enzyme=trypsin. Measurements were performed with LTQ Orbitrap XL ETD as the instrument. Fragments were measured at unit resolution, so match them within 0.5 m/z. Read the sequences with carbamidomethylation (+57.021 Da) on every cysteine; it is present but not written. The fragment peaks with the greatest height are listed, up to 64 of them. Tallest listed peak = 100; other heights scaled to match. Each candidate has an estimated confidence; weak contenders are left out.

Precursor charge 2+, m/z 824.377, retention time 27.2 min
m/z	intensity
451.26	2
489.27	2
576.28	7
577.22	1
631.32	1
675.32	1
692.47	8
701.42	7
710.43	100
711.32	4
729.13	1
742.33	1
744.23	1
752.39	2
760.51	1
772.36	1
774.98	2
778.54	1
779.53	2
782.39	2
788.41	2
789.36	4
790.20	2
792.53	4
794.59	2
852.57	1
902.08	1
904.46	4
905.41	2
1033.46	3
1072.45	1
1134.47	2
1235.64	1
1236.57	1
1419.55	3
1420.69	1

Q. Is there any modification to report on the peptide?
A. The answer is no.

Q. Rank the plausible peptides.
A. VEPSTTEDNVSGGGGGGK
Posterior probability: 99%

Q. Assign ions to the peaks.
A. {"489.27": "y7", "576.28": "y8", "789.36": "y10", "904.46": "y11", "1033.46": "y12", "1134.47": "y13", "1419.55": "y16", "710.43": "y16++", "1072.45": "b10", "701.42": "y16-H2O++", "577.22": "y8 isotope", "905.41": "y11 isotope", "1420.69": "y16 isotope"}